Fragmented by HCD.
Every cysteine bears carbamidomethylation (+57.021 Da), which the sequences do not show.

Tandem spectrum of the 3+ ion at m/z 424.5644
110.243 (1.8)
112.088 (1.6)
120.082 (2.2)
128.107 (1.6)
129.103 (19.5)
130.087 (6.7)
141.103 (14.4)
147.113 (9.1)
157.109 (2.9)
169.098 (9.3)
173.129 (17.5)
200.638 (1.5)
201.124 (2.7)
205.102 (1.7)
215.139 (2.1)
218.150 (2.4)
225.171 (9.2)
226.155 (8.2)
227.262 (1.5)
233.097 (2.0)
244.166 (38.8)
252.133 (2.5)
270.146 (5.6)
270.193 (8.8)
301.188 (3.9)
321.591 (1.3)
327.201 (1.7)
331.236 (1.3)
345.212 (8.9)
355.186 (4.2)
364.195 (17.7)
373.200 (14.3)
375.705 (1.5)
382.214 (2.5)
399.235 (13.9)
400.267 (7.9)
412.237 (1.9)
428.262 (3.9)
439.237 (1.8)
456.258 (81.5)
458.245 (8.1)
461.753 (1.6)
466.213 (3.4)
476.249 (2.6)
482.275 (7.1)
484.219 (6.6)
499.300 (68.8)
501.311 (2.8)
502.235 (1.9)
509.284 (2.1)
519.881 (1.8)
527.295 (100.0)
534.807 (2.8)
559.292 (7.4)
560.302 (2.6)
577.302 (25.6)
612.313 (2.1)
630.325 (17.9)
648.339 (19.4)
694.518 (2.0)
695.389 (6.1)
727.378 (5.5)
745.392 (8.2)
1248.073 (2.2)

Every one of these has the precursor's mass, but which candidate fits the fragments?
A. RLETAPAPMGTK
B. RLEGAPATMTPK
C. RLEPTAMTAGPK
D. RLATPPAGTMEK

The answer is RLEGAPATMTPK, option B. Compare the matched b and y ions: 3 for A, 12 for B, 5 for C and 2 for D.

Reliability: 99%
Explained peaks:
imm(R-NH3)	112.088
y1-H2O	129.103
y1-NH3	130.087
int(AP-CO)	141.103
y1	147.113
int(AP)	169.098
int(TM-CO)	205.102
y2-H2O	226.155
int(TM)	233.097
y2	244.166
int(PAT-H2O)	252.133
int(PAT)	270.146
b2	270.193
y3-H2O	327.201
y3	345.212
y7-H2O(2+)	364.195
y7(2+)	373.200
b3	399.235
a4	428.262
b4	456.258
y4-H2O	458.245
a5	499.300
int(PATMT)	502.235
b5-H2O	509.284
b5	527.295
y5-H2O	559.292
y5	577.302
y6-H2O	630.325
y6	648.339
b7	695.389
y7-H2O	727.378
y7	745.392